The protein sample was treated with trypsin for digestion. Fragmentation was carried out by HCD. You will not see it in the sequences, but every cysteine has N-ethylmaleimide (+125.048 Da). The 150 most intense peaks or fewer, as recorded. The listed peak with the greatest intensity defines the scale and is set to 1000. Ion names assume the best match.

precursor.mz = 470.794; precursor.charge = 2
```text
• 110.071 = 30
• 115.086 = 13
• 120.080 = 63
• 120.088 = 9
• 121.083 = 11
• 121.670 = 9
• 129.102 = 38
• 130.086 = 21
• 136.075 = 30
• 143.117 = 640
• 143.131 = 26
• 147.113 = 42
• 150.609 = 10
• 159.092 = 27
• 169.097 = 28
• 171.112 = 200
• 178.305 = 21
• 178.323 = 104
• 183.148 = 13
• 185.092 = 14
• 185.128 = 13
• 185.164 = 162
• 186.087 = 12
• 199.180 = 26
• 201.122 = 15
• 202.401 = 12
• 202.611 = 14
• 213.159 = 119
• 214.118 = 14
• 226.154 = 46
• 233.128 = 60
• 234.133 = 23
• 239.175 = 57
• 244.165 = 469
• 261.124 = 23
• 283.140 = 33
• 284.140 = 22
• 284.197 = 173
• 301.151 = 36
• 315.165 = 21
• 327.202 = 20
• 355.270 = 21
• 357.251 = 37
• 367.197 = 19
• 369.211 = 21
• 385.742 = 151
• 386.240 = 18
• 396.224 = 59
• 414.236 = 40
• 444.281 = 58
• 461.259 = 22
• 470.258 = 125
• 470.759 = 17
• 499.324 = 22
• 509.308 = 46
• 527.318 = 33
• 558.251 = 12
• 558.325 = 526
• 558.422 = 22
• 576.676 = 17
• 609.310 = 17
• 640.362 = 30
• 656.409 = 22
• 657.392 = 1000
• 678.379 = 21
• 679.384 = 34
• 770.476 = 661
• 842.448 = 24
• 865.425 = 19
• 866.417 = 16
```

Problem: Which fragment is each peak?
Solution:
147.11  y1 +K
244.17  y2 +P
357.25  y3 +L
444.28  y4 +S
558.33  y5 +N
657.39  y6 +V
770.48  y7 +I
385.74  y7^2+
171.11  b2 +GL
284.20  b3 +I
129.10  y1-H2O
130.09  y1-NH3
226.15  y2-H2O
640.36  y6-NH3
143.12  a2
185.16  int(IV-CO)
201.12  int(SL)
213.16  int(IV)
214.12  int(VN)
283.14  int(VNS-H2O)
301.15  int(VNS)
315.17  int(NSL)
327.20  int(IVN)
414.24  int(IVNS)
386.24  y7^2+ M+1

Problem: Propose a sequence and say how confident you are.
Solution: GLIVNSLPK 99%

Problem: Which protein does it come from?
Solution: Putative phospholipase (RHTO0S_01e12970g, A0A061AL53, Rhodotorula toruloides), residues 2 to 10; the same sequence is also encoded elsewhere (other genes: 2).